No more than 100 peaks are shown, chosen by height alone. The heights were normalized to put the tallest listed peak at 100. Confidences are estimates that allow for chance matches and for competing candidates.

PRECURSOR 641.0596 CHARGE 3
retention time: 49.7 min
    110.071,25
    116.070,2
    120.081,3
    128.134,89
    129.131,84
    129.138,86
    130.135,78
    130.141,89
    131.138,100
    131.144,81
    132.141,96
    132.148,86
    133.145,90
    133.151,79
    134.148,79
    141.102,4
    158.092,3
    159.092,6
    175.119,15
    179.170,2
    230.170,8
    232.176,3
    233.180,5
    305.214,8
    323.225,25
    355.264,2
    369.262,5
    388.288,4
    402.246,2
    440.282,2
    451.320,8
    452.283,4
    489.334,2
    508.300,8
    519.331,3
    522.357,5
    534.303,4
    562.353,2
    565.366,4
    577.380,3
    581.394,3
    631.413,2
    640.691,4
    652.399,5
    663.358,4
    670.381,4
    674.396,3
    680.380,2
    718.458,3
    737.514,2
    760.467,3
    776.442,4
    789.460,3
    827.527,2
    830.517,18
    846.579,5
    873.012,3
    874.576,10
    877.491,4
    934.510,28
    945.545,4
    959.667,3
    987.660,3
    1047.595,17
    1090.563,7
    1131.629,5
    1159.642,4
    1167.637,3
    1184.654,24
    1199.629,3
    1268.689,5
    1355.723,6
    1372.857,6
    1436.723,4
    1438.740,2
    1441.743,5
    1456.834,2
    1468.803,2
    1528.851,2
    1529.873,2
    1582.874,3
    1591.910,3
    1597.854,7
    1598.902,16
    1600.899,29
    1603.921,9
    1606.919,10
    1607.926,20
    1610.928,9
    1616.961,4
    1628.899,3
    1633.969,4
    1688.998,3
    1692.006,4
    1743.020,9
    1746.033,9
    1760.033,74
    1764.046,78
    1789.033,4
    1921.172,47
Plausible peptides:
1. [+304.2071]-K[+304.2071]HLGTLNFGGIR [very strong]
Molecular formula: C75[13C]14H147N21[15N]4O21
Calculated mass: 1920.1554 Da
Error: +0.8 ppm
Explained intensity: 71%
Bonds covered: 10 of 11
Measured neutral mass: 1920.157 Da
Order taken from the database: none
Peak labels:
y1	175.119
y4	402.246
y6	663.358
y7	776.442
y8	877.491
y9	934.510
y10	1047.595
y11	1184.654
b1	737.514
b1 2+	369.262
b2	874.576
b3	987.660
b7	1372.857
b8 2+	760.467
b10	1633.969
y1-NH3	158.092
y11-NH3	1167.637
a2	846.579
a3	959.667
prec	1921.172
imm(H)	110.071
imm(F)	120.081
whole tag	305.214
reporter	128.134
reporter	129.131
reporter	129.138
reporter	130.135
reporter	130.141
reporter	131.138
reporter	131.144
reporter	132.141
reporter	132.148
reporter	133.145
reporter	133.151
reporter	134.148

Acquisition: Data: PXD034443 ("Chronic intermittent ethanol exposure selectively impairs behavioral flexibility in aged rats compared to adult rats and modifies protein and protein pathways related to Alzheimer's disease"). Sample from Rattus norvegicus. Recorded for this sample: material: hippocampus; time: aged (70 weeks old at start); tmt mix: ethanol gavage and water gavage rats; fraction: 24. Digestion of the proteins employed trypsin. Spectrometer: Q Exactive HF.